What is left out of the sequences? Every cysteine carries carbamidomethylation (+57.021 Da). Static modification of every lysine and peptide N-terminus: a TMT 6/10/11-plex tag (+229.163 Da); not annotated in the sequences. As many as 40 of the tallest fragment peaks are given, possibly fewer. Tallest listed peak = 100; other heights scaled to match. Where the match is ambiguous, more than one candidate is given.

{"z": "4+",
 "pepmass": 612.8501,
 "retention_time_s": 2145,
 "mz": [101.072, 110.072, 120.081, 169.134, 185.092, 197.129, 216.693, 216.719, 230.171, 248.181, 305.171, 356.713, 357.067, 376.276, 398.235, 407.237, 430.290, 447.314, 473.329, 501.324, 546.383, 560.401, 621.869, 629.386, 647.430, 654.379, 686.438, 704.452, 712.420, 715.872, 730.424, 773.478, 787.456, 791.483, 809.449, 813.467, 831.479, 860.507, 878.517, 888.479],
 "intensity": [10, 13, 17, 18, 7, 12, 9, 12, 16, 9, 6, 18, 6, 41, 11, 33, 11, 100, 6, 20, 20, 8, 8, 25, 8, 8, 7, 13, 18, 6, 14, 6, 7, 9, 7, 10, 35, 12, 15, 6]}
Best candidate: SIAQTTPVAGSQSLSSGTVAK
Match confidence: confident, 99%
Other candidates: none
Molecular formula: C99[13C]8H184N26[15N]2O36
Mass error: +3.1 ppm
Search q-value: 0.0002
Residues whose order the peaks leave open: S1-I2, P7-L14
Peak labels: 447.314 y_2, 376.276 y_1, 831.479 b_6, 629.386 b_4, 501.324 b_3, 546.383 y_3, 169.134 internal PV-CO, 712.420 b_5-H2O, 230.171 whole tag, 878.517 y_7, 704.452 y_5, 860.507 y_7-H2O, 197.129 internal PV, 430.290 b_2, 101.072 immonium Q, 813.467 b_6-H2O, 791.483 y_6, 647.430 y_4, 686.438 y_5-H2O, 809.449 y_15²⁺, 773.478 y_6-H2O, 473.329 a_3

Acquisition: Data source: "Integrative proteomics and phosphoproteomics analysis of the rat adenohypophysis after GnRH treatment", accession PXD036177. Sample source (organism): Rattus norvegicus. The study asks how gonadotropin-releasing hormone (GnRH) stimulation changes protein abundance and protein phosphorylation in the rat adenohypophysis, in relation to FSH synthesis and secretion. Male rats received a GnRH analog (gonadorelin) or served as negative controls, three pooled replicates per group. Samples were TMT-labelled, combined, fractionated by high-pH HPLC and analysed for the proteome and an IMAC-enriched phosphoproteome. Cleavage enzyme: trypsin. The instrument in this experiment was Q Exactive HF; ions were fragmented by HCD.